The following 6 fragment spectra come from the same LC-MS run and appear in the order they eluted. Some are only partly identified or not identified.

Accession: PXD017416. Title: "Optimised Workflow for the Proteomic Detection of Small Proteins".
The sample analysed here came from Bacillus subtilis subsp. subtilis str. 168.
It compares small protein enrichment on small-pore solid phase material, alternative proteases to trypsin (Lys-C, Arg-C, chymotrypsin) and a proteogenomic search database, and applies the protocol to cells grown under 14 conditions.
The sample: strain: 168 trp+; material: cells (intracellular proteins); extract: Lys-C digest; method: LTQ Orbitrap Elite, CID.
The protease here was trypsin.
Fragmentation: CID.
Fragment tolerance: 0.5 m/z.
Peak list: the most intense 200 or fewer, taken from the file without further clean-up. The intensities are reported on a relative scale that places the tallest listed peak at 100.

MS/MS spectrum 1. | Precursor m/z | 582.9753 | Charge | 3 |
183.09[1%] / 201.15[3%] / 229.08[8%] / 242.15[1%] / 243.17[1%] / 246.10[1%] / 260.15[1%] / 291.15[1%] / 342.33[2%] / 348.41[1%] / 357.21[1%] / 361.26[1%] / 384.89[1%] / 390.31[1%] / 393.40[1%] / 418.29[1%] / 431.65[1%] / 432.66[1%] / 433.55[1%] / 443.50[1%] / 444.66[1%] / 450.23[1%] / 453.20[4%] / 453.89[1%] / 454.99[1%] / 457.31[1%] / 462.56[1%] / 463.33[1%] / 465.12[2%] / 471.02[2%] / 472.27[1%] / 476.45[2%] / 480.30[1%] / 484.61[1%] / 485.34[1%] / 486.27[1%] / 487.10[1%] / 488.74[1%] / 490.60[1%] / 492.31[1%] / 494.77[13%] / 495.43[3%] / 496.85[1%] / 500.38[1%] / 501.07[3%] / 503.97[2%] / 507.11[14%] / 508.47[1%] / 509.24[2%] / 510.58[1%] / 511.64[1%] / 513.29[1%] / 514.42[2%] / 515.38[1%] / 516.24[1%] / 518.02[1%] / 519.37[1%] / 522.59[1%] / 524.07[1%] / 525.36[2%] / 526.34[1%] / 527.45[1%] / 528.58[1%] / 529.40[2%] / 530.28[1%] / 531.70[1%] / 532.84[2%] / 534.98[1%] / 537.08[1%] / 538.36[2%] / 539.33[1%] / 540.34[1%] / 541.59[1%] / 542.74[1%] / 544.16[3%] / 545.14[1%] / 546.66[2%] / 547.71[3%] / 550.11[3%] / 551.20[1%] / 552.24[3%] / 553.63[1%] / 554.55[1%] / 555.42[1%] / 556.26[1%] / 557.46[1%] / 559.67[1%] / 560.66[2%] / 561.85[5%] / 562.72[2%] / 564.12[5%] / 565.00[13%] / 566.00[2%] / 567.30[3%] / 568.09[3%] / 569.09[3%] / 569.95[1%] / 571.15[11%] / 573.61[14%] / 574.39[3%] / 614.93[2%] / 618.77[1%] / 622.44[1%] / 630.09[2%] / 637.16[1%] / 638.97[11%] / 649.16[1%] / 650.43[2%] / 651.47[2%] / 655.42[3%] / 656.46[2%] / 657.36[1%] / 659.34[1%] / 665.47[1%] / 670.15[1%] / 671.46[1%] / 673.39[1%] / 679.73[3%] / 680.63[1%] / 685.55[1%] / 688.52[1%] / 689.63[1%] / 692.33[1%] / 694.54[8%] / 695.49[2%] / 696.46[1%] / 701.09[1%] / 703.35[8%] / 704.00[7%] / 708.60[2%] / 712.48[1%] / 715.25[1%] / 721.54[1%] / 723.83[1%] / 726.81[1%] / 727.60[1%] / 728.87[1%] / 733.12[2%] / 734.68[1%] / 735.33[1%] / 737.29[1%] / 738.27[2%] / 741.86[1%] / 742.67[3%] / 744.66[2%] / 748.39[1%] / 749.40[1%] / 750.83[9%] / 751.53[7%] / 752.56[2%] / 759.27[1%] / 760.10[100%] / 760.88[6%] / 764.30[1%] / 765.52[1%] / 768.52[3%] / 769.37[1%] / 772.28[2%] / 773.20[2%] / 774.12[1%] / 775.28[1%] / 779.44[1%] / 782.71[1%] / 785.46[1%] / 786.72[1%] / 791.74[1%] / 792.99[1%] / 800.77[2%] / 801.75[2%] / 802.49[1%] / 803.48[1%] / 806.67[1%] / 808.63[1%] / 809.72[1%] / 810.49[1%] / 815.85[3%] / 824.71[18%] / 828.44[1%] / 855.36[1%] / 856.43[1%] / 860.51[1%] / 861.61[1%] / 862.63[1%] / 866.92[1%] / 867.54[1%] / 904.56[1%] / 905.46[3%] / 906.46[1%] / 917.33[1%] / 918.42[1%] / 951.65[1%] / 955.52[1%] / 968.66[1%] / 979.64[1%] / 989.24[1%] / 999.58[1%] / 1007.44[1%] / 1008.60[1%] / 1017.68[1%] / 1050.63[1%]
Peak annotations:
| m/z | ion |
|---|---|
| 760.10 | y14++ |
| 824.71 | y15++ |
| 507.11 | y14+++ |
| 638.97 | y12++ |
| 750.83 | y14-H2O++ |
| 703.35 | y13++ |
| 694.54 | y13-H2O++ |
| 229.08 | b2 |
| 201.15 | a2 |
| 768.52 | y7 |
| 655.42 | y6 |
| 769.37 | y7 M+1 |
Proposed peptide: VELENGHTVLAH(+57.02)VSGK - likely

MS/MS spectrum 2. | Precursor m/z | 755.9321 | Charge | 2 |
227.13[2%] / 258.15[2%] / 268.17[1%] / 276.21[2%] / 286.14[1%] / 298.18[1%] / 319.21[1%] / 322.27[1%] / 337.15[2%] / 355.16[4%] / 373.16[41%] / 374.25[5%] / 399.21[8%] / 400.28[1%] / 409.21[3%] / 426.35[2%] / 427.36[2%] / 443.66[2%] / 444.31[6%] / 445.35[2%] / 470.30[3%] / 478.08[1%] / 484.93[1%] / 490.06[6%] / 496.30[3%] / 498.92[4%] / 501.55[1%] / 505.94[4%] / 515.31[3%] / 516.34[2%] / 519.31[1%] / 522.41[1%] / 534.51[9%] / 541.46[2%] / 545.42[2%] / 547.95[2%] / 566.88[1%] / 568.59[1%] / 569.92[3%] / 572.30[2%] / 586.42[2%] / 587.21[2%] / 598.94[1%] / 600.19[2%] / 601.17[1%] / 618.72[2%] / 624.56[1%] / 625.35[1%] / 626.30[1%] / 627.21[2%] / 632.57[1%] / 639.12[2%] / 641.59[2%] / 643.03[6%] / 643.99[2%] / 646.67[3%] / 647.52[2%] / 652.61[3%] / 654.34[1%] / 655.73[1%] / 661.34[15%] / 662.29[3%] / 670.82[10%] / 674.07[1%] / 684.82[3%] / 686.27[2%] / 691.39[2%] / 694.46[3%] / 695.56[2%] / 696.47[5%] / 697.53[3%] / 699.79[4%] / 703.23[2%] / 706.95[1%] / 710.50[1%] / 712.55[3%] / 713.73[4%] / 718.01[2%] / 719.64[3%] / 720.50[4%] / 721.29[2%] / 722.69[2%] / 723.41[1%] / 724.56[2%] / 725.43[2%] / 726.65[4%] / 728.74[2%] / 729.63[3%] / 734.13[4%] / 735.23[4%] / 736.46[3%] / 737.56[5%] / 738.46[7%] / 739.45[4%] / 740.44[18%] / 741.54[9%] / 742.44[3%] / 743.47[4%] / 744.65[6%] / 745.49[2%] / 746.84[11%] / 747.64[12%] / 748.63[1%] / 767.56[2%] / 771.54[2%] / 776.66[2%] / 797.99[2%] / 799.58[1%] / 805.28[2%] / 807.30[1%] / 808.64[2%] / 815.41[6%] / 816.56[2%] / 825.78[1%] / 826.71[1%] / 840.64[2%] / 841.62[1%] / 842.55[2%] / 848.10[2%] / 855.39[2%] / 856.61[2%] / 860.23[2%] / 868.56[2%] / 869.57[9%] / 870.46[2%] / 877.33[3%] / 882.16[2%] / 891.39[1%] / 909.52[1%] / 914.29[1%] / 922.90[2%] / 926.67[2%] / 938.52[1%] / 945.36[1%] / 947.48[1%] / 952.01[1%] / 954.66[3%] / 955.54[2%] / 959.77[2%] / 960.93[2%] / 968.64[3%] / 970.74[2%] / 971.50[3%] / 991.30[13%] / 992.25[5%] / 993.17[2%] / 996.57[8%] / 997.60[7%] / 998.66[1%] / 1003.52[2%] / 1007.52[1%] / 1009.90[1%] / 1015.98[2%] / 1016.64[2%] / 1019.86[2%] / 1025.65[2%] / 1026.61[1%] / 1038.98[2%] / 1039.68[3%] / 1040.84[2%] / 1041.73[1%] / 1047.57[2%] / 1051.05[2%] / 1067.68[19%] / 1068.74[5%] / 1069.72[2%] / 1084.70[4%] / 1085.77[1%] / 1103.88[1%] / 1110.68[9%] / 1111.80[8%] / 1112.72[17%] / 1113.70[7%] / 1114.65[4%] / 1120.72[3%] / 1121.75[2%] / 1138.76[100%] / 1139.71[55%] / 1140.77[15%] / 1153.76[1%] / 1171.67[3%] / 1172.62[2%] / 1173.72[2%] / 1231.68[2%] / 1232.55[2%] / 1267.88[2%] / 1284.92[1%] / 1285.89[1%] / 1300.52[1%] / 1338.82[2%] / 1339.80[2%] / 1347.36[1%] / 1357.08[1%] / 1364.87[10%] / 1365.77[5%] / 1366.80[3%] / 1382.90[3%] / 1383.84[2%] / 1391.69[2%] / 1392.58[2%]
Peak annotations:
| m/z | ion |
|---|---|
| 1138.76 | b11 |
| 1139.71 | b11 M+1 |
| 373.16 | y3 |
| 1067.68 | b10 |
| 746.84 | precursor-H2O++ |
| 1364.87 | b13 |
| 1110.68 | a11 |
| 399.21 | a4 or y8-H2O++ |
| 996.57 | b9 |
| 444.31 | y4 |
| 815.41 | y8 |
| 1068.74 | b10 M+1 |
| 1365.77 | b13 M+1 |
| 374.25 | y3 M+1 |
| 696.47 | b6 |
| 1084.70 | y10 |
| 409.21 | b4-H2O |
| 971.50 | y9 |
| 1120.72 | b11-H2O |
| 515.31 | y5 |
| 1171.67 | y11 |
| 697.53 | b6 M+1 |
| 227.13 | b2 |
| 816.56 | y8 M+1 |
| 868.56 | b8 |
| 1172.62 | y11 M+1 |
| 767.56 | b7 |
| 1121.75 | b11-H2O M+1 |
| 445.35 | y4 M+1 |
| 1085.77 | y10 M+1 |
Proposed peptide: (+26.02)-ISLSIRATQAAPEK - probable
Explained intensity: 41%

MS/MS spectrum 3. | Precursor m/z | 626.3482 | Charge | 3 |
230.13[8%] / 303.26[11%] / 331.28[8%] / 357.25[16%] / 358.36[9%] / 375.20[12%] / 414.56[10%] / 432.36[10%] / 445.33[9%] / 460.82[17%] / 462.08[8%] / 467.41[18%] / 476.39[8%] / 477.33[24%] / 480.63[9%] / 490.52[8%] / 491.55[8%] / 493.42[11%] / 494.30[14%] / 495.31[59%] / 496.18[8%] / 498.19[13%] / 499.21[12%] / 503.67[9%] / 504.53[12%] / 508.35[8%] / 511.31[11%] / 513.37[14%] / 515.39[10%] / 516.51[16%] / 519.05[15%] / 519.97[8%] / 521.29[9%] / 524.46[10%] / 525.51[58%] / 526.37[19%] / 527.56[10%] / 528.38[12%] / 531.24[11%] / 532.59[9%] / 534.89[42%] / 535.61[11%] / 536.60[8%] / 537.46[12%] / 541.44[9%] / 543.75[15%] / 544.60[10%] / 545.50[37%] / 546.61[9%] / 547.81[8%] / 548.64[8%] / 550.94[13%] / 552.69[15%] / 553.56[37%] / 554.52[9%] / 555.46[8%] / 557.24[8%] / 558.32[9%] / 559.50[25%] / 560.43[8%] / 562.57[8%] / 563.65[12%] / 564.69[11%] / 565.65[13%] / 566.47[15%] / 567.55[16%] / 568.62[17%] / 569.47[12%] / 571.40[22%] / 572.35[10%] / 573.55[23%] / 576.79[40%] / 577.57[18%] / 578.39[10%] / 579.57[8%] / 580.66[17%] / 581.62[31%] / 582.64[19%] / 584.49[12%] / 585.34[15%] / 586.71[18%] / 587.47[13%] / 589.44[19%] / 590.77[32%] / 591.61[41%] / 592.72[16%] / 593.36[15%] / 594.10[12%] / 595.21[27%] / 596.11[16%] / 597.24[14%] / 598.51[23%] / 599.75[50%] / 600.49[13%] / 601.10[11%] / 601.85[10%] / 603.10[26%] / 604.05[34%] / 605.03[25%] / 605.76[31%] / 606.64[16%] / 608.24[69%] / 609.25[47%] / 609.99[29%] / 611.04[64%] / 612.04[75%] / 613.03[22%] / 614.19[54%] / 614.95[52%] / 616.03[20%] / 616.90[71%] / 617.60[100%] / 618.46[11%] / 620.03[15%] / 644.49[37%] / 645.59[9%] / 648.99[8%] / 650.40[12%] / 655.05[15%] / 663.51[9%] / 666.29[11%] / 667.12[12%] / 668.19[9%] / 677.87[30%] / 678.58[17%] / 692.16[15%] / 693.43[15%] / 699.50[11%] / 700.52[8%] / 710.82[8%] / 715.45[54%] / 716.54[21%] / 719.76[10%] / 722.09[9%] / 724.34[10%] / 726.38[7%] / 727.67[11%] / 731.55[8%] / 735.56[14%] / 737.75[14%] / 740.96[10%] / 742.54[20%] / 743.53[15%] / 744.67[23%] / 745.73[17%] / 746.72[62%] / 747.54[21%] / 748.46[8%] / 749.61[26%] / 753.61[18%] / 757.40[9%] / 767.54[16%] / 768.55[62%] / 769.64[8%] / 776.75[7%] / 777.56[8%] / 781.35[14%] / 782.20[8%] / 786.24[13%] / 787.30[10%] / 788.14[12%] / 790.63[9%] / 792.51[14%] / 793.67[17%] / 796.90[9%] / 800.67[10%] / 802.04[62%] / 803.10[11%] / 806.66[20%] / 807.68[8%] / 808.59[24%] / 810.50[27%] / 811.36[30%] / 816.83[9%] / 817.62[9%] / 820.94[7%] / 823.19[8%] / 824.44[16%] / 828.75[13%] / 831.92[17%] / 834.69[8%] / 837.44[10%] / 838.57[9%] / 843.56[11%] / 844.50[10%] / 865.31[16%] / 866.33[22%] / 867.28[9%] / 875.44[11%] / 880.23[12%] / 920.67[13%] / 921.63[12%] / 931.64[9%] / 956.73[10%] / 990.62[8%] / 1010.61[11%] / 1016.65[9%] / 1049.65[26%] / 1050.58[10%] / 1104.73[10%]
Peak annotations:
| m/z | ion |
|---|---|
| 617.60 | b11++ |
| 746.72 | y13++ |
| 525.51 | b9++ |
| 715.45 | y6 |
| 644.49 | y5 |
| 545.50 | y4 |
| 677.87 | y12++ |
| 1049.65 | b9 |
| 716.54 | y6 M+1 |
| 693.43 | b6 |
| 788.14 | b14++ |
| 667.12 | b12++ |
| 303.26 | y2 |
| 1050.58 | b9 M+1 |
| 432.36 | y3 |
| 546.61 | y4 M+1 |
| 645.59 | y5 M+1 |
| 230.13 | a2 |
Proposed peptide: AE(+57.02)QHGIINELAVLERK - unlikely or (+57.02)-AEQHGIINELAVLERK - unlikely

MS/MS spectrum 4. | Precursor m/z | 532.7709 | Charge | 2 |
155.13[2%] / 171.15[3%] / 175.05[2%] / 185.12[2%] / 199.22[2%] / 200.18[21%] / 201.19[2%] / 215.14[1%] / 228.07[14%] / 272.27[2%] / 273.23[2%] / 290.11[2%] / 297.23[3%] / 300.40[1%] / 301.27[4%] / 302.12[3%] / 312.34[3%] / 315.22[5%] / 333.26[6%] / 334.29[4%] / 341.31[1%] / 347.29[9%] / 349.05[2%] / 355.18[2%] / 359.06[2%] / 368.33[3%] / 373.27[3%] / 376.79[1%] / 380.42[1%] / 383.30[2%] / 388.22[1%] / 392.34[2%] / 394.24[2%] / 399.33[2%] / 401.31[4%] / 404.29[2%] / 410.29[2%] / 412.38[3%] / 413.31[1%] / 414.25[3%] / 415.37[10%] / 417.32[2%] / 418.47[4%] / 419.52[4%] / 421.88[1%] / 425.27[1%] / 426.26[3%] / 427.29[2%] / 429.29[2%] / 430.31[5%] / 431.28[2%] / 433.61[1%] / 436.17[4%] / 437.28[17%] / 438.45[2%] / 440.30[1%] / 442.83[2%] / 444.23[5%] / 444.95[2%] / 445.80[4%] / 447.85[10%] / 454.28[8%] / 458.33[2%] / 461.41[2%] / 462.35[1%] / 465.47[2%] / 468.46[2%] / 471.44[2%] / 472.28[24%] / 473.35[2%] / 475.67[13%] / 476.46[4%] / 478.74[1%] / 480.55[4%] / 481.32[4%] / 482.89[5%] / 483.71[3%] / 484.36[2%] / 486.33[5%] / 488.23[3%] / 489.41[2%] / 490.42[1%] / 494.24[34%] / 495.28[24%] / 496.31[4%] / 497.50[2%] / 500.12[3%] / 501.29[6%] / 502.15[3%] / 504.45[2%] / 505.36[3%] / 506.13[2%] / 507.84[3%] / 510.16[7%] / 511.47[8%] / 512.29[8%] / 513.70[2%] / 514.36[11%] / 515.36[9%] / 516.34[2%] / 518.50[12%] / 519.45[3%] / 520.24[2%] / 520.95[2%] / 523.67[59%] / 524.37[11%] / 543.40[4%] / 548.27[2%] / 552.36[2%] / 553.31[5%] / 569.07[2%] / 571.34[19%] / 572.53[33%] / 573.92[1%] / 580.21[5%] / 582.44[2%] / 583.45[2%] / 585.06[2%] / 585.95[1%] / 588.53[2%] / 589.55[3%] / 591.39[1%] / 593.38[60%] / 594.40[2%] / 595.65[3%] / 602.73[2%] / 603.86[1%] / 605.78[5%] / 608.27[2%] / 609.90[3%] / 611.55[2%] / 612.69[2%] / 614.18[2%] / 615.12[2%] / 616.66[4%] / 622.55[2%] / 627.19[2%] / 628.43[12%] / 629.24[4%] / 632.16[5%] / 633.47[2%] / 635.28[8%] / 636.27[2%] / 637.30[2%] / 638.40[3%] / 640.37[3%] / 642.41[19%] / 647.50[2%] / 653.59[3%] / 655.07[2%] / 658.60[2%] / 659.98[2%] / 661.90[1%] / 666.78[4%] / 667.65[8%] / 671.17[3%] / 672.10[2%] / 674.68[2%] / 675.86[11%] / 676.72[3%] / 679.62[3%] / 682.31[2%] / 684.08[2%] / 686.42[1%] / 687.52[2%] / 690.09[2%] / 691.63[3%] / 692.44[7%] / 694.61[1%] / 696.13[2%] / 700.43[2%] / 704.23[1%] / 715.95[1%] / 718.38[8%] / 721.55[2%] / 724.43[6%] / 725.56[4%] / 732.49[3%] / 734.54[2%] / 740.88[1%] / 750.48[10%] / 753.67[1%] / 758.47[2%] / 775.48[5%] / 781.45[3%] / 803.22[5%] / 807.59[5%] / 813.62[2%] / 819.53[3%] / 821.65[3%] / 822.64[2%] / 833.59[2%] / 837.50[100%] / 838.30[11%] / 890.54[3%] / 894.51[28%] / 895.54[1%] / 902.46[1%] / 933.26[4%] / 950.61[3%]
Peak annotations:
| m/z | ion |
|---|---|
| 593.38 | y4 |
| 523.67 | precursor-H2O++ |
| 494.24 | y3 |
| 894.51 | y7 |
| 472.28 | b5 |
| 571.34 | b6 |
| 447.85 | y7++ |
| 347.29 | y2 |
| 454.28 | b5-H2O |
| 718.38 | b7 |
| 692.44 | y5 |
| 553.31 | b6-H2O |
| 171.15 | b2 |
| 890.54 | b8 |
| 373.27 | b4 |
| 355.18 | b4-H2O |
| 700.43 | b7-H2O |
| 594.40 | y4 M+1 |
| 473.35 | b5 M+1 |
| 895.54 | y7 M+1 |
Proposed peptide: GISDVVFD(+57.02)R - likely or (+57.02)-GISDVVFDR - unlikely

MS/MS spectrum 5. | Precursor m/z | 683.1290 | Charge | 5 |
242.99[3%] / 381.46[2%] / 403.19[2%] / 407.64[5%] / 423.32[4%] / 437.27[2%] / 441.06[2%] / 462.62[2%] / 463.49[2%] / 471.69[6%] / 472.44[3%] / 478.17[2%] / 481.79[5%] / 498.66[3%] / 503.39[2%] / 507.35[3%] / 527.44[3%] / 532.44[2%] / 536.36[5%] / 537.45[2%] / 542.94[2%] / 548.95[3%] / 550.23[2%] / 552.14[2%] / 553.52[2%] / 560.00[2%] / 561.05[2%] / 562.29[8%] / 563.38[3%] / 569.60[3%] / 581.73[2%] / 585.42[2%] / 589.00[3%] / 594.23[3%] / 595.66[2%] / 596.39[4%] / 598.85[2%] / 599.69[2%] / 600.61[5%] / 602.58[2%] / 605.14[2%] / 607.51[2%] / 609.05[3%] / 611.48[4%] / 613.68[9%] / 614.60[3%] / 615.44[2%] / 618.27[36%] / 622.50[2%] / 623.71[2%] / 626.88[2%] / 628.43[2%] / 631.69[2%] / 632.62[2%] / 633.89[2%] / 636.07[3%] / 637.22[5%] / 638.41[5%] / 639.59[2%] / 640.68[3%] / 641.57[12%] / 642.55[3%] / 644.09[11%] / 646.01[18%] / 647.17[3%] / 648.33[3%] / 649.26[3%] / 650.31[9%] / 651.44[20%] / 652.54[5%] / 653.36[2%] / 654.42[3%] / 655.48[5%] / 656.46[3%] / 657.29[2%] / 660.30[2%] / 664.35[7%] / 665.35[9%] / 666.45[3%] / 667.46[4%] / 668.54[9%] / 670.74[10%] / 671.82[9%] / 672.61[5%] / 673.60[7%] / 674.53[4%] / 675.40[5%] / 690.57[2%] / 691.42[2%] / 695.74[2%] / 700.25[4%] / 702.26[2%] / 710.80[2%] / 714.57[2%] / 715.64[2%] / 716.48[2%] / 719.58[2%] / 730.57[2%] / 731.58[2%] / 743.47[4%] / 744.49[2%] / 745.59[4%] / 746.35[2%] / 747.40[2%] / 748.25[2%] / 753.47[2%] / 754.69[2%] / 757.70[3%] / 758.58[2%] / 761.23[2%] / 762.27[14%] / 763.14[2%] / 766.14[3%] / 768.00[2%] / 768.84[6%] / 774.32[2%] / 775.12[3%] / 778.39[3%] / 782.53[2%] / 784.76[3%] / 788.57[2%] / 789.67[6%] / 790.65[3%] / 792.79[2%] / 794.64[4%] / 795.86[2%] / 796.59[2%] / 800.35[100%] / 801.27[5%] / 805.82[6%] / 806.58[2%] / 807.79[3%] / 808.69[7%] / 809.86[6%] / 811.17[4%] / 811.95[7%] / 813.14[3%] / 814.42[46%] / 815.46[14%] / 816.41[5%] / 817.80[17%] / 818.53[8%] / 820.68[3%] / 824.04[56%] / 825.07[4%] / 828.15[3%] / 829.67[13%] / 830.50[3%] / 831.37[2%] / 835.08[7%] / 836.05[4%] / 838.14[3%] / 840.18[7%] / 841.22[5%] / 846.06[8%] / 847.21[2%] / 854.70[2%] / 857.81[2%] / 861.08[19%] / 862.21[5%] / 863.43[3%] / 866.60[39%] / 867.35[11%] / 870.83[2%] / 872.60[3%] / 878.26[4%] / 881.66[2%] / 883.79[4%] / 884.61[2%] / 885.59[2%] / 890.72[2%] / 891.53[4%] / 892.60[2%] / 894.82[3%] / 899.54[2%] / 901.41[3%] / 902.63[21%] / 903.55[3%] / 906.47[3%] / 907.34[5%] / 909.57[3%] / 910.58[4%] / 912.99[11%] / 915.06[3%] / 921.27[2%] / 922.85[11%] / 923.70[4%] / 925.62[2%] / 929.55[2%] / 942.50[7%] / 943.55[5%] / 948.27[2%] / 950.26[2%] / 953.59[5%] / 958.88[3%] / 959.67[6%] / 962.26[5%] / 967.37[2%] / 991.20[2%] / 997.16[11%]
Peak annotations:
| m/z | ion |
|---|---|
| 800.35 | b21+++ |
| 824.04 | b22+++ |
| 814.42 | y6 |
| 866.60 | b23+++ |
| 651.44 | y5 |
| 646.01 | b11++ |
| 815.46 | y6 M+1 |
| 762.27 | b6 or b20+++ |
| 997.16 | b26+++ |
| 912.99 | y24+++ |
| 562.29 | b4 |
| 942.50 | y7 |
| 675.40 | b5 |
| 943.55 | y7 M+1 |
| 536.36 | y4 |
| 652.54 | y5 M+1 |
| 563.38 | b4 M+1 |
| 537.45 | y4 M+1 |
Proposed peptide: REEFLSEAQSLVQHSRAEEGNAQYDLFEK at M+1 - possible or REEFLSEAQSLVQHSRAEEGN(+0.98)AQYDLFEK - unlikely or REEFLSEAQSLVQ(+0.98)HSRAEEGNAQYDLFEK - unlikely or REEFLSEAQ(+0.98)SLVQHSRAEEGNAQYDLFEK - unlikely

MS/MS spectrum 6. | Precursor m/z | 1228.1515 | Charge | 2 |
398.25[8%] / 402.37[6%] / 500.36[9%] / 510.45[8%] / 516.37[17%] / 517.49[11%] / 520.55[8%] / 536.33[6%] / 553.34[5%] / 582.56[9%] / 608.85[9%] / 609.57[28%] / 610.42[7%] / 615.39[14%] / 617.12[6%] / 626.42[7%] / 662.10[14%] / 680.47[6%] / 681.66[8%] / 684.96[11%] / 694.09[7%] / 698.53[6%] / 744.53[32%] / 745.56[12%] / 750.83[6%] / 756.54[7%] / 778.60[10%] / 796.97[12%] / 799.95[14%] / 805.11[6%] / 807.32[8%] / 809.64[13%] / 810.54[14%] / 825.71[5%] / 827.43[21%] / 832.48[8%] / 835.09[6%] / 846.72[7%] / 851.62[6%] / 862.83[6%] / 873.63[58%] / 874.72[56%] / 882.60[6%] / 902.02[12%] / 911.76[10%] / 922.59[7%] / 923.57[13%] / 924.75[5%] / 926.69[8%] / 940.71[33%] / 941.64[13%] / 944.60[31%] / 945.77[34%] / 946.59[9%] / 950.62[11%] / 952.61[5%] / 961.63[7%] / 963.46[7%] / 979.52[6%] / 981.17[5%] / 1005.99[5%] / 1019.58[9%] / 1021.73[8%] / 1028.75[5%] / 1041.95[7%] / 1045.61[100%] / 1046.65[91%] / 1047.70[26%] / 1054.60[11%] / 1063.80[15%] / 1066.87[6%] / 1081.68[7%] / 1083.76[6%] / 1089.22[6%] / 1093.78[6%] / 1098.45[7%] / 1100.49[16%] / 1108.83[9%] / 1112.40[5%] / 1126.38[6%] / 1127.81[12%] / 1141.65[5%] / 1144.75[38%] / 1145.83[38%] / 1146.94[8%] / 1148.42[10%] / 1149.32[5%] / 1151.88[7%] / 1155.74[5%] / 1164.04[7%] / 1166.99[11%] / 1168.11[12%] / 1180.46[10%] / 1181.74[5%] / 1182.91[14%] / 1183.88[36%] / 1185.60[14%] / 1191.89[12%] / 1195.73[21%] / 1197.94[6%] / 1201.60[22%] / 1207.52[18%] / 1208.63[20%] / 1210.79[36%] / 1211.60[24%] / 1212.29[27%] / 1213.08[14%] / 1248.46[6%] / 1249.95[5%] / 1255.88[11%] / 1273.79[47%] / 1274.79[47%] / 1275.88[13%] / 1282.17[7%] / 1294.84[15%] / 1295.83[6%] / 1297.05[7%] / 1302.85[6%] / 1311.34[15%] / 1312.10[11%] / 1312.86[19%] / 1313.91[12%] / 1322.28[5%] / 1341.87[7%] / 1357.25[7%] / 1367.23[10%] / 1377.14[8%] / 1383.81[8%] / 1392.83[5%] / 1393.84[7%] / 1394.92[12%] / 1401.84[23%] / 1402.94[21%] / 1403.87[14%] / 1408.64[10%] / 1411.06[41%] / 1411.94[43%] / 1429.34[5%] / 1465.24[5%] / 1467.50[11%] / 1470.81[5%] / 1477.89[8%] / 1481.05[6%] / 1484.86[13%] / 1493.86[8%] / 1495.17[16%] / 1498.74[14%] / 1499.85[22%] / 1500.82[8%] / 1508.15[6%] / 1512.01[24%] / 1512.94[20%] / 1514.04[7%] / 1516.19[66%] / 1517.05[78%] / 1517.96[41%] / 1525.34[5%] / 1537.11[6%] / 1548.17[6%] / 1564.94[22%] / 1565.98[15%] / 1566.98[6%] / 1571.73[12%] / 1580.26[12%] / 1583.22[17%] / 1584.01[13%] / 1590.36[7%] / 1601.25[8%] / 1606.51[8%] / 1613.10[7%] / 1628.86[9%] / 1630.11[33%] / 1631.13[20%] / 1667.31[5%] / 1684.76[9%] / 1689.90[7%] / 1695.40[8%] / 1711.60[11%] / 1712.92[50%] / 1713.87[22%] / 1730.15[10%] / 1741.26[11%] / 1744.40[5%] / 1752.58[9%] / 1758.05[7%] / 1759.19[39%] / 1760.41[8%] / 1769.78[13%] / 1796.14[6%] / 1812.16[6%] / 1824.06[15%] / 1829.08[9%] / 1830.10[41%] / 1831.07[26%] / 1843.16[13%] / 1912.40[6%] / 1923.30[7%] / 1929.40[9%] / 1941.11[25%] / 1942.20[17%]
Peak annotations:
| m/z | ion |
|---|---|
| 1045.61 | y10 |
| 873.63 | y8 |
| 1273.79 | y12 |
| 1274.79 | y12 M+1 |
| 1144.75 | y11 |
| 940.71 | b9 |
| 744.53 | y7 |
| 944.60 | y9 |
| 609.57 | b6-H2O |
| 1512.01 | b14 |
| 1401.84 | y13 |
| 1564.94 | b15-H2O |
| 827.43 | b8 |
| 1402.94 | y13 M+1 |
| 1512.94 | b14 M+1 |
| 516.37 | y5 |
| 1824.06 | b17-NH3 |
| 1294.84 | b12-NH3 |
| 1565.98 | b15-H2O M+1 |
| 615.39 | y6 |
| 941.64 | b9 M+1 |
| 809.64 | b8-H2O |
| 745.56 | y7 M+1 |
| 1054.60 | b10 |
| 500.36 | a5 |
| 1628.86 | y15 |
| 1829.08 | y17 |
| 510.45 | b5-H2O |
| 926.69 | y9-H2O |
| 1383.81 | y13-H2O |
| 1493.86 | b14-H2O |
| 1758.05 | y16 |
| 922.59 | b9-H2O |
| 610.42 | b6-H2O M+1 |
| 1393.84 | b13-NH3 |
| 698.53 | b7 |
| 680.47 | b7-H2O |
| 402.37 | y4 |
| 1295.83 | b12-NH3 M+1 |
| 1392.83 | b13-H2O |
Proposed peptide: SLVDLVAELNQEVTAEEVNAALK - confident
Explained intensity: 27%